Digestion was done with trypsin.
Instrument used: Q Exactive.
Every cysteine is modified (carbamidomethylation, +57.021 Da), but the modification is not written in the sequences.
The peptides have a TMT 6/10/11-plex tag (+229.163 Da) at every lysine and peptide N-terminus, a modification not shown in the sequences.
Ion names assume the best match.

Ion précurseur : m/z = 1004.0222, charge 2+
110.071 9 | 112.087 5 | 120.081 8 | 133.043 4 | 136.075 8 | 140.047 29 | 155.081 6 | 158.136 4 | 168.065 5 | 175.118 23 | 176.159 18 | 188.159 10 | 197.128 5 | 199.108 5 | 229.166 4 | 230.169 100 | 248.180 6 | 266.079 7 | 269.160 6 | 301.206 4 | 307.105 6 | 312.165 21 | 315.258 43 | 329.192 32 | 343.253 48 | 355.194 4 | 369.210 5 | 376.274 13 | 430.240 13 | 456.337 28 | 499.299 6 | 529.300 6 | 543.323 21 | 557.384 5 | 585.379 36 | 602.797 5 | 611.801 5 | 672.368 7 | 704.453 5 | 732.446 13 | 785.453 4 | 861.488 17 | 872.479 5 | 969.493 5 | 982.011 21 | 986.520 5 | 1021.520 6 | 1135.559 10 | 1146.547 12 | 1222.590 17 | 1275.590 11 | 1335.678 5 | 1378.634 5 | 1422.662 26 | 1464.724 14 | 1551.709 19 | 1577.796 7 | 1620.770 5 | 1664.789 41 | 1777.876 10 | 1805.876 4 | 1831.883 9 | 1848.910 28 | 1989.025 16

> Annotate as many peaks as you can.
112.087 immonium R-17, 120.081 immonium F, 133.043 immonium C(cam), 155.081 int(PG), 175.118 y1, 199.108 int(TP), 230.169 intact tag, 312.165 y3-17, 315.258 a1, 329.192 y3, 343.253 b1, 369.210 int(ITPG), 430.240 y4, 456.337 b2, 543.323 y5, 557.384 a3, 585.379 b3, 672.368 y6, 704.453 a4, 732.446 b4, 785.453 y7, 861.488 b5, 872.479 y8, 969.493 y9-17, 986.520 y9, 1021.520 b6, 1135.559 b7, 1146.547 y10, 1222.590 b8, 1275.590 y11, 1335.678 b9, 1422.662 y12, 1464.724 b10, 1551.709 y13, 1577.796 b11, 1664.789 y14

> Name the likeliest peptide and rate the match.
1. ILEFECNSIEITPGR (almost certain)

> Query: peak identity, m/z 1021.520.
That's b6 at m/z 1021.520, in other words the first 6 residues (ILEFEC), charge 1+.